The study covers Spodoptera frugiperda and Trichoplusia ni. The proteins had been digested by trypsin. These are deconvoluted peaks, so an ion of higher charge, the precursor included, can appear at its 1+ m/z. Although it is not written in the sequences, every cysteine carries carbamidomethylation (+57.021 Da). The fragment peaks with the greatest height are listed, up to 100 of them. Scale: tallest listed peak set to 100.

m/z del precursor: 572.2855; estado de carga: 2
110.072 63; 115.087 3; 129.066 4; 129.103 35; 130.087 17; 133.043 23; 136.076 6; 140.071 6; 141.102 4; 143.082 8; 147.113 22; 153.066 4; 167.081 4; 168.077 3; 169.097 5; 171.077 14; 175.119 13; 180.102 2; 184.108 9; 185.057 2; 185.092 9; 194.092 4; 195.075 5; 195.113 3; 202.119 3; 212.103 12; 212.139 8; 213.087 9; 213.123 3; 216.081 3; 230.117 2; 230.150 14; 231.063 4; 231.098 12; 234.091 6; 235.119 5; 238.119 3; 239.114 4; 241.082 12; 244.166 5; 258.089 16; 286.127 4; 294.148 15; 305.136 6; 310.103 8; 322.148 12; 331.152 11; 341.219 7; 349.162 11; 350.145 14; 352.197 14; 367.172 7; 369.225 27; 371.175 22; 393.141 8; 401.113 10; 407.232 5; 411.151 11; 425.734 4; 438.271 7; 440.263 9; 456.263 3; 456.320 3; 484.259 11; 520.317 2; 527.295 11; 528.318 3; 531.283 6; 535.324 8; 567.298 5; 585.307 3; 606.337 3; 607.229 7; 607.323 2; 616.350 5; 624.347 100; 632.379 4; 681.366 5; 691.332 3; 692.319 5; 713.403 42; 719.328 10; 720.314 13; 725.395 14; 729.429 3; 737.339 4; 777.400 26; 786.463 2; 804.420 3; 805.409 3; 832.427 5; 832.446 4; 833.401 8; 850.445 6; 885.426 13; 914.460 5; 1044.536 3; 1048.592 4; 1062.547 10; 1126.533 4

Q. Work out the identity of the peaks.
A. {"147.113": "y1", "294.148": "y2", "407.232": "y3", "520.317": "y4", "777.400": "y6", "914.460": "y7", "367.172": "b3", "737.339": "b6", "129.103": "y1-H2O", "130.087": "y1-NH3", "230.150": "y2-CH4SO", "456.320": "y4-CH4SO", "616.350": "y5-CH4SO", "713.403": "y6-CH4SO", "212.103": "b2-H2O", "213.087": "b2-NH3", "349.162": "b3-H2O", "350.145": "b3-NH3", "607.229": "b5-NH3", "719.328": "b6-H2O", "720.314": "b6-NH3", "833.401": "b7-NH3", "202.119": "a2", "371.175": "int. PCL", "484.259": "int. PCLL", "110.072": "imm(H)", "133.043": "imm(C(cam))"}

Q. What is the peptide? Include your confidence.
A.
  QTHPCLLM(ox)K (prob. 0.99)

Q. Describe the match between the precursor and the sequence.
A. The computed m/z is 572.2861; the error is therefore -1.0 ppm.

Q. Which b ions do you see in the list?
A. b3 and b6.